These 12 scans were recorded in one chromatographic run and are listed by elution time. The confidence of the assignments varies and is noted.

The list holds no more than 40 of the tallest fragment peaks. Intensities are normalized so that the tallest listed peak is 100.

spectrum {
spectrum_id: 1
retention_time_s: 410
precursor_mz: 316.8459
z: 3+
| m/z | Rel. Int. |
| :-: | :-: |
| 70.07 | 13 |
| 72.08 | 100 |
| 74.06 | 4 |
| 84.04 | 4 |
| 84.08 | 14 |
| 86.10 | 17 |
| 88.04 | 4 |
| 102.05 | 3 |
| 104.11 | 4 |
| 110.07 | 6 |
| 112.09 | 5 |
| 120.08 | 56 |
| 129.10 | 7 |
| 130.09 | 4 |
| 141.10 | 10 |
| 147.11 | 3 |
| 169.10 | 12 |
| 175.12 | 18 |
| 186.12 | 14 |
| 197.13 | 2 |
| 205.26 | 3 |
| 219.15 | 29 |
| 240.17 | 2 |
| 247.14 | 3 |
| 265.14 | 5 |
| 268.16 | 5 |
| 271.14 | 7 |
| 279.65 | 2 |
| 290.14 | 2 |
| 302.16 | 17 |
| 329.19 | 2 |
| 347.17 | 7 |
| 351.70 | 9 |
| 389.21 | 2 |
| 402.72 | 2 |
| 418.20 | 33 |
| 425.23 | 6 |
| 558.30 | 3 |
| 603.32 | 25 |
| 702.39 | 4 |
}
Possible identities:
1. VFVK[Carbamidomethyl]AGDR (prob. 90%)
Elemental formula: C42H69N13O12 | Mass error: -3.2 ppm | Share of listed intensity explained: 68% | Stretches of unproven order: none
Identified fragments: 175.12 y(1), 290.14 y(2), 347.17 y(3), 418.20 y(4), 603.32 y(5), 302.16 y(5)^2, 702.39 y(6), 351.70 y(6)^2, 425.23 y(7)^2, 247.14 b(2), 219.15 a(2), 72.08 imm. V, 88.04 imm. D, 112.09 imm. R-17, 120.08 imm. F

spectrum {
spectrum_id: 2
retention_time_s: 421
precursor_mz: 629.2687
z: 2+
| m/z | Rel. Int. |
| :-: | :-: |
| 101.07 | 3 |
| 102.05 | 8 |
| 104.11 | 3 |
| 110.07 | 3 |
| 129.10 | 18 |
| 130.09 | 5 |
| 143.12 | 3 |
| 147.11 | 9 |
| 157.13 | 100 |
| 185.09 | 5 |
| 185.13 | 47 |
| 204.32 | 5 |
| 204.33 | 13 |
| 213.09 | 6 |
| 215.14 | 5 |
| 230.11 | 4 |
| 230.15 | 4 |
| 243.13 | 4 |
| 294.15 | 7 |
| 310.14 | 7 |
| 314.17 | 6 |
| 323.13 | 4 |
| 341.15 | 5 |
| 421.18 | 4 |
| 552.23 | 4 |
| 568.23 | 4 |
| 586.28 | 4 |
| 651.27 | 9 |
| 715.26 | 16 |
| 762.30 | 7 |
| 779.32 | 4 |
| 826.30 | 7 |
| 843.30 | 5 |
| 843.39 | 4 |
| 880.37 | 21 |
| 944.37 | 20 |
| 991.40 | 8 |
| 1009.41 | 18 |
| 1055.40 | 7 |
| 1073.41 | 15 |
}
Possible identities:
1. ALETQM[Oxidation]EEM[Dioxidation]K (prob. 90%)
Elemental formula: C49H84N12O22S2 | Mass error: -2.9 ppm | Share of listed intensity explained: 79% | Stretches of unproven order: A1-L2, T4-Q5
Identified fragments: 147.11 y(1), 310.14 y(2), 568.23 y(4), 715.26 y(5), 944.37 y(7), 1073.41 y(8), 185.13 b(2), 314.17 b(3), 129.10 y(1)-18, 130.09 y(1)-17, 421.18 y(3)-18, 651.27 y(5)-64, 779.32 y(6)-64, 826.30 y(6)-17, 880.37 y(7)-64, 1009.41 y(8)-64, 1055.40 y(8)-18, 157.13 a(2), 215.14 int. LE-28, 230.11 int. TQ, 243.13 int. LE, 101.07 imm. Q, 102.05 imm. E

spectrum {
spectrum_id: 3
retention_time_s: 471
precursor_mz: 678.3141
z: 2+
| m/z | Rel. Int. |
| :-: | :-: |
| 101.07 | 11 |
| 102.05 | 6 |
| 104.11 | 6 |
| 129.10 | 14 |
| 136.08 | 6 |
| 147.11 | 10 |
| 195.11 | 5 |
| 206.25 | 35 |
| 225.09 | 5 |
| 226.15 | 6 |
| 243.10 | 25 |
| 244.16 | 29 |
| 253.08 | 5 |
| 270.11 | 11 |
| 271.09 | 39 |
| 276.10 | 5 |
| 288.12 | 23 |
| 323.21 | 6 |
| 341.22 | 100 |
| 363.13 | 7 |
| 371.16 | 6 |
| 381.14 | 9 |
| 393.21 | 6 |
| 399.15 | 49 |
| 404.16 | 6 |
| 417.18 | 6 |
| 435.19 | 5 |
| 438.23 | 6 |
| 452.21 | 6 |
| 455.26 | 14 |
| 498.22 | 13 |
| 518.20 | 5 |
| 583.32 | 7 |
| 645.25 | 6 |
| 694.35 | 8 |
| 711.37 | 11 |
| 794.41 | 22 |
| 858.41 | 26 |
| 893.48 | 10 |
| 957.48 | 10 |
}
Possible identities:
1. [Delta:H(2)C(2)]-EDQVM[Oxidation]QQNPPK (prob. 90%)
Mass error: -3.7 ppm | Share of listed intensity explained: 80% | Stretches of unproven order: E1-D2
Identified fragments: 147.11 y(1), 244.16 y(2), 341.22 y(3), 455.26 y(4), 583.32 y(5), 711.37 y(6), 858.41 y(7), 957.48 y(8), 271.09 b(2), 399.15 b(3), 498.22 b(4), 645.25 b(5), 129.10 y(1)-18, 226.15 y(2)-18, 323.21 y(3)-18, 438.23 y(4)-17, 694.35 y(6)-17, 794.41 y(7)-64, 893.48 y(8)-64, 253.08 b(2)-18, 381.14 b(3)-18, 243.10 a(2), 371.16 a(3), 195.11 int. PP, 276.10 int. M[Oxidation]Q, 404.16 int. M[Oxidation]QQ, 518.20 int. M[Oxidation]QQN, 101.07 imm. Q, 102.05 imm. E

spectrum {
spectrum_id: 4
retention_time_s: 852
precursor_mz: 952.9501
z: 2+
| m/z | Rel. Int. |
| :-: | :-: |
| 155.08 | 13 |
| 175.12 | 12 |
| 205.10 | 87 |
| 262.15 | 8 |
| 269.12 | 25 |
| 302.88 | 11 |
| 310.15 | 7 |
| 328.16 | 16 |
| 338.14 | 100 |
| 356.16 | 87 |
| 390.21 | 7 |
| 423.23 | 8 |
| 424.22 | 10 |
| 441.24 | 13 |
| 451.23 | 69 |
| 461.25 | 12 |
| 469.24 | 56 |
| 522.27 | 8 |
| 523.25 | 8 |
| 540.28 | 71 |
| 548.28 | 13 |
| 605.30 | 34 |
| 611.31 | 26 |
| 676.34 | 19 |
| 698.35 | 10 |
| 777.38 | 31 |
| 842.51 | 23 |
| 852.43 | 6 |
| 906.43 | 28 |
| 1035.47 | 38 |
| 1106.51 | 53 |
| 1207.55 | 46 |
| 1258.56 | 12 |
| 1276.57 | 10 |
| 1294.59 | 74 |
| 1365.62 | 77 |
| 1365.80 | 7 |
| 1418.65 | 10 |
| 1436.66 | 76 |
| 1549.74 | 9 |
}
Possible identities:
1. [Delta:H(2)C(2)]-AGNSLAASTAEETAGSAQSR (prob. 85%)
Mass error: -0.8 ppm | Share of listed intensity explained: 86% | Stretches of unproven order: A1-G2
Identified fragments: 175.12 y(1), 262.15 y(2), 390.21 y(3), 461.25 y(4), 548.28 y(5), 605.30 y(6), 676.34 y(7), 777.38 y(8), 906.43 y(9), 1035.47 y(10), 1106.51 y(11), 1207.55 y(12), 1294.59 y(13), 1365.62 y(14), 1436.66 y(15), 1549.74 y(16), 155.08 b(2), 269.12 b(3), 356.16 b(4), 469.24 b(5), 540.28 b(6), 611.31 b(7), 698.35 b(8), 1276.57 y(13)-18, 1418.65 y(15)-18, 338.14 b(4)-18, 451.23 b(5)-18, 522.27 b(6)-18, 523.25 b(6)-17, 328.16 a(4), 441.24 a(5)

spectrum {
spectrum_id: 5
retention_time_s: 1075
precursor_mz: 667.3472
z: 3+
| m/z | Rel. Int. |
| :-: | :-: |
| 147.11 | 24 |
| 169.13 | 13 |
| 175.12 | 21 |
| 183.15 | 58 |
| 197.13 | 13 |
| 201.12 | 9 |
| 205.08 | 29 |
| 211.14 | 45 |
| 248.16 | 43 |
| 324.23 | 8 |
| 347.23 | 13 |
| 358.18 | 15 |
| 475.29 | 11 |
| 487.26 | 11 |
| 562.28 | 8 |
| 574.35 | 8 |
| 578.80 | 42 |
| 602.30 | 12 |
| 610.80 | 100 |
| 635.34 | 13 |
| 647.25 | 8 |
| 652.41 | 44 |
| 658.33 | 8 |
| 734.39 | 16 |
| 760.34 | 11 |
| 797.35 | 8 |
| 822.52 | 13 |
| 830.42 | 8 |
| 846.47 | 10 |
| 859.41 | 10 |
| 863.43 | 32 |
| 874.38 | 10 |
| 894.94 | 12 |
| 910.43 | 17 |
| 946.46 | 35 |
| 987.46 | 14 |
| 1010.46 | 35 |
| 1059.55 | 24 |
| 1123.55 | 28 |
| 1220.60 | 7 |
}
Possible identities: not identified

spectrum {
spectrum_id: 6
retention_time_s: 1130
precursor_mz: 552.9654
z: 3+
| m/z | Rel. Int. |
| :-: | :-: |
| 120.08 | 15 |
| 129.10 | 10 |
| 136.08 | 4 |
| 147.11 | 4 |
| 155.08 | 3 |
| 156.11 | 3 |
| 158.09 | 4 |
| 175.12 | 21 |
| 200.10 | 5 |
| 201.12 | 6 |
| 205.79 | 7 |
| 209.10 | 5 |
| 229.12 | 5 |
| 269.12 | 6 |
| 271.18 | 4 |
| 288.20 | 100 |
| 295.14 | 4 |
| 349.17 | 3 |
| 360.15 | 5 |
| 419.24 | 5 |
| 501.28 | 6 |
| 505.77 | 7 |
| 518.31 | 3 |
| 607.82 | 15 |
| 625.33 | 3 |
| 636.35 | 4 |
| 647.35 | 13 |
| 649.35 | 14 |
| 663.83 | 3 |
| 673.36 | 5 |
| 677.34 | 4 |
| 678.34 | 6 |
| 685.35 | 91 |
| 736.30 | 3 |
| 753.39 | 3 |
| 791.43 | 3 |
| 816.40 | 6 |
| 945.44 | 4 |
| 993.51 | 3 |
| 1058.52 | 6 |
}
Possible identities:
1. [Delta:H(2)C(2)]-ERLEAQTRPFDIR (prob. 80%)
Identified fragments: 175.12 y(1), 288.20 y(2), 647.35 y(5), 673.36 y(11)^2, 501.28 y(12)^3, 625.33 b(5), 753.39 b(6), 505.77 b(8)^2, 685.35 b(11)^2, 158.09 y(1)-17, 271.18 y(2)-17, 607.82 y(10)-18^2, 295.14 b(2)-17, 993.51 b(8)-17, 200.10 int. AQ, 201.12 int. DI-28, 229.12 int. DI, 360.15 int. PFD, 120.08 imm. F

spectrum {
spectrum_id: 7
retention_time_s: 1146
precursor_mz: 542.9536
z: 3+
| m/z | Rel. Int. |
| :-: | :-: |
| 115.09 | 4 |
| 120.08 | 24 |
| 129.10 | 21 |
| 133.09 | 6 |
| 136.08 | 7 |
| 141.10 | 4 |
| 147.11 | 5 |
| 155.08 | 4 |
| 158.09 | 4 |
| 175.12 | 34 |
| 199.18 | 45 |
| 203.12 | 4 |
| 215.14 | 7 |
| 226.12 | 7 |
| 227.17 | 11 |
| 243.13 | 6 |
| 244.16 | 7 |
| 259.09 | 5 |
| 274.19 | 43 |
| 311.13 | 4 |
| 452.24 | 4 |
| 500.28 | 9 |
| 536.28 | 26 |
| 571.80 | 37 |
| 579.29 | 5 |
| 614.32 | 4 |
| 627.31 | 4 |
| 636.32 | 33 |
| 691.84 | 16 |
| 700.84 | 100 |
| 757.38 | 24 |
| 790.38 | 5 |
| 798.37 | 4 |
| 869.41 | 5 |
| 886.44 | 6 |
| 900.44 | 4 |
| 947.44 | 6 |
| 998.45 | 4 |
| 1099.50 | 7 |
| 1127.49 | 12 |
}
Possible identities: unknown

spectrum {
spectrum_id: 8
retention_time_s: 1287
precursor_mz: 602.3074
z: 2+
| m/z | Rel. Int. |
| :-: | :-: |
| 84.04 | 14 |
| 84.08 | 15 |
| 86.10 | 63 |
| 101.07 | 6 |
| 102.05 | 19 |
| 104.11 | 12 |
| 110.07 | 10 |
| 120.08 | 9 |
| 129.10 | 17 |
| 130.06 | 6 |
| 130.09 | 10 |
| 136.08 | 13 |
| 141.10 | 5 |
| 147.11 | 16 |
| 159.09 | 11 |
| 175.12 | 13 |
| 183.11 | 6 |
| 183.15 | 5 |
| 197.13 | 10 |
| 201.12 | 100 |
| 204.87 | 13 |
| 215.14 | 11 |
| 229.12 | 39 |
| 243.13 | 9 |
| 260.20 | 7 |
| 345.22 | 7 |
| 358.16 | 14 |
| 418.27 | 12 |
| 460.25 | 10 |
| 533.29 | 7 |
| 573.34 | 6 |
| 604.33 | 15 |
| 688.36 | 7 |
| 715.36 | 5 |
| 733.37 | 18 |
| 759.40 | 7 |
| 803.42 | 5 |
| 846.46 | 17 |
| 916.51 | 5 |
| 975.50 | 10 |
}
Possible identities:
1. DLELQ[Deamidated]ADSAIK (prob. 99%)
Elemental formula: C51H86N12O21 | Mass error: -2.3 ppm | Share of listed intensity explained: 72% | Stretches of unproven order: D1-L2, S8-A9
Identified fragments: 147.11 y(1), 260.20 y(2), 418.27 y(4), 533.29 y(5), 604.33 y(6), 733.37 y(7), 846.46 y(8), 975.50 y(9), 229.12 b(2), 358.16 b(3), 129.10 y(1)-18, 130.09 y(1)-17, 715.36 y(7)-18, 201.12 a(2), 215.14 int. LE-28, 243.13 int. LE, 84.04 imm. E-18, 84.08 imm. K-17, 86.10 imm. L/I, 102.05 imm. E

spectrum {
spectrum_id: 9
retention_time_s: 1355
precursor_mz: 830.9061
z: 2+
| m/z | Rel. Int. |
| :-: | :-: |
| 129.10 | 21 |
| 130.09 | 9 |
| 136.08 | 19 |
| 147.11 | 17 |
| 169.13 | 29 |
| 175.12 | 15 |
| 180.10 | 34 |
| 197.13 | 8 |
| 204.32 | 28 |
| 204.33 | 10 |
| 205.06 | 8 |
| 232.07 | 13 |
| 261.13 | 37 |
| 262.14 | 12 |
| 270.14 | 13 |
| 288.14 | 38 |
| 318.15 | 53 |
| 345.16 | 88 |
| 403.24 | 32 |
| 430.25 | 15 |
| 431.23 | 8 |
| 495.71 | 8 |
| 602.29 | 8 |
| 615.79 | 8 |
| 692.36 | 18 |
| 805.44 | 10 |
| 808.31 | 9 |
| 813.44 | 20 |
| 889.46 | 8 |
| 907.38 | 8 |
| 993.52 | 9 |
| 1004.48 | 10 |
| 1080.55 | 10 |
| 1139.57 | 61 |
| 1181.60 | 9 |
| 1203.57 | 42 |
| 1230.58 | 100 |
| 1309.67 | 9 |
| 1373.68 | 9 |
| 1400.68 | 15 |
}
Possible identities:
1. [Carbamyl]-IMGIPEDEQM[Oxidation]GLLR (prob. 35%)
Identified fragments: 175.12 y(1), 1203.57 y(10), 602.29 y(10)^2, 1373.68 y(12), 288.14 b(2), 345.16 b(3), 1139.57 y(10)-64, 1309.67 y(12)-64, 129.10 a(1), 318.15 int. M[Oxidation]GL

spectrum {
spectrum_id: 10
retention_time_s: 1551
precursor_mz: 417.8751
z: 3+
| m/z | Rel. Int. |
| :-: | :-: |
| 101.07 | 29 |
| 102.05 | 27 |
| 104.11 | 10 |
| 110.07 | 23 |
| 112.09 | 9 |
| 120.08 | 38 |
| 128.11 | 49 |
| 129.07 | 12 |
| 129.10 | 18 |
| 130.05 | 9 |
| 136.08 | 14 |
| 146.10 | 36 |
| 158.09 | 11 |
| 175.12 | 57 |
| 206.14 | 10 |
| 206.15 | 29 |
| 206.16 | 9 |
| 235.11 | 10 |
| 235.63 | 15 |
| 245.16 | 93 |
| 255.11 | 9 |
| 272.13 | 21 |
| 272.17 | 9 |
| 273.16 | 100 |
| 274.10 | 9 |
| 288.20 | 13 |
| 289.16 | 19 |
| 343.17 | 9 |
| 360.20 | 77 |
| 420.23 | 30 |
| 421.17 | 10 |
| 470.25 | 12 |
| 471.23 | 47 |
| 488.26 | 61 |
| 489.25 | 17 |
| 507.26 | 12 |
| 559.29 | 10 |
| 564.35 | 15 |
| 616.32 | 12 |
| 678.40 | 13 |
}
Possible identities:
1. [Delta:H(2)C(2)]-VFFSEGAQANR (prob. 90%)
Mass error: -0.7 ppm | Share of listed intensity explained: 72% | Stretches of unproven order: V1-F2
Identified fragments: 175.12 y(1), 289.16 y(2), 360.20 y(3), 488.26 y(4), 559.29 y(5), 616.32 y(6), 273.16 b(2), 420.23 b(3), 507.26 b(4), 158.09 y(1)-17, 272.13 y(2)-17, 343.17 y(3)-17, 470.25 y(4)-18, 471.23 y(4)-17, 489.25 b(4)-18, 245.16 a(2), 129.07 int. GA, 235.11 int. FS, 274.10 int. SEG, 421.17 int. FSEG, 101.07 imm. Q, 102.05 imm. E, 112.09 imm. R-17, 120.08 imm. F

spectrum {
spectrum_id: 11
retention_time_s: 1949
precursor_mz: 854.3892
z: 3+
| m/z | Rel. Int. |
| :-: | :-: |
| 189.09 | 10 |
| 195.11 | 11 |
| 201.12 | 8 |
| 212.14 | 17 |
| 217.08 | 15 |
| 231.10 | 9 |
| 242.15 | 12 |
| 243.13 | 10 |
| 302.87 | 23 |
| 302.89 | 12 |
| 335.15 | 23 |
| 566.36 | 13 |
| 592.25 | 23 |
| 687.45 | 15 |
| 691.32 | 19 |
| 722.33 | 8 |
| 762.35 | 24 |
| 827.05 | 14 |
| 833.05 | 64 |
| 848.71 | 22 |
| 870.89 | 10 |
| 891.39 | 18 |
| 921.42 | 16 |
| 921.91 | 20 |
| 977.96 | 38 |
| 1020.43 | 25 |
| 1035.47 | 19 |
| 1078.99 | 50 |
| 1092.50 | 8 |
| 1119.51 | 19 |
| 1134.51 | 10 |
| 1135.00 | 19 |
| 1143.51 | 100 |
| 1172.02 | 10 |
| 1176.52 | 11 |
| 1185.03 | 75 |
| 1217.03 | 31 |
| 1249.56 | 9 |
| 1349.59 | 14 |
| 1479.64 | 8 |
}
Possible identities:
1. KM[Oxidation]ESDLTQLQTEVEEAVQEC[Carbamidomethyl]R, carrying a sodium ion in place of a proton (+21.982 Da) at an undetermined site (prob. 90%)
Identified fragments: 335.15 y(2), 592.25 y(4), 691.32 y(5), 762.35 y(6), 891.39 y(7), 1020.43 y(8), 1119.51 y(9), 870.89 y(14)^2, 921.42 y(15)^2, 977.96 y(16)^2, 1035.47 y(17)^2, 1078.99 y(18)^2, 1143.51 y(19)^2, 1217.03 y(20)^2, 1134.51 y(19)-18^2, 1135.00 y(19)-17^2, 1185.03 y(20)-64^2, 212.14 b(2)-64, 833.05 prec-64^3, 848.71 prec-17^3, 189.09 int. ES-28, 217.08 int. ES, 242.15 int. QL

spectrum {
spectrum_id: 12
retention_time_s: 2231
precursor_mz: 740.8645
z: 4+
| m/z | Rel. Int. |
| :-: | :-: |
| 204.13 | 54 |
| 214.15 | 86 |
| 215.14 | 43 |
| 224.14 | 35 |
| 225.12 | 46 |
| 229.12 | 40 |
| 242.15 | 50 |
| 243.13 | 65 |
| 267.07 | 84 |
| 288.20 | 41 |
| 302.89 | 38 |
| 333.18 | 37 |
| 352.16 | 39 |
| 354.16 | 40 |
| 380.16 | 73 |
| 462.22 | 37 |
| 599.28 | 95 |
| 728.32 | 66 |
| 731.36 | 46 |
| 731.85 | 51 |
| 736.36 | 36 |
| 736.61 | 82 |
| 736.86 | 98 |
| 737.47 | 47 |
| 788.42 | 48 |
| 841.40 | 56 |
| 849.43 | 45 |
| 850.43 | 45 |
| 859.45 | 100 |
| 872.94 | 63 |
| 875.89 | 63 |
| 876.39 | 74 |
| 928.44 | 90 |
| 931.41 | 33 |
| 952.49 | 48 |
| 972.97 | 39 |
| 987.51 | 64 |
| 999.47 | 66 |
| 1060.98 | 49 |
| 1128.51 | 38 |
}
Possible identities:
1. QLEVEKLELQSALEEAEASLEHEEGK, carrying a sodium ion in place of a proton (+21.982 Da) at an undetermined site (prob. 40%)
Identified fragments: 204.13 y(2), 333.18 y(3), 462.22 y(4), 599.28 y(5), 728.32 y(6), 841.40 y(7), 928.44 y(8), 999.47 y(9), 1128.51 y(10), 875.89 y(16)^2, 1060.98 y(19)^2, 242.15 b(2), 931.41 y(17)-17^2, 224.14 b(2)-18, 225.12 b(2)-17, 354.16 b(3)-17, 952.49 b(8)-17, 872.94 b(15)-17^2, 972.97 b(17)-17^2, 214.15 a(2), 736.36 prec-18^4, 736.61 prec-17^4, 215.14 int. LE-28, 229.12 int. EV, 243.13 int. LE, 736.86 prec-17^4 13C, 876.39 y(16)^2 13C

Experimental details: The analysed material came from Mus musculus. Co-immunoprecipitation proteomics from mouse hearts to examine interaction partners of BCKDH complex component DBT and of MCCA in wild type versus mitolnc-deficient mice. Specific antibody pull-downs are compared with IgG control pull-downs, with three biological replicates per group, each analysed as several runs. Sample conditions: genotype: wild type; treatment: anti-MCCA antibody pull-down. Cleaved with trypsin. Acquired on Q Exactive with HCD.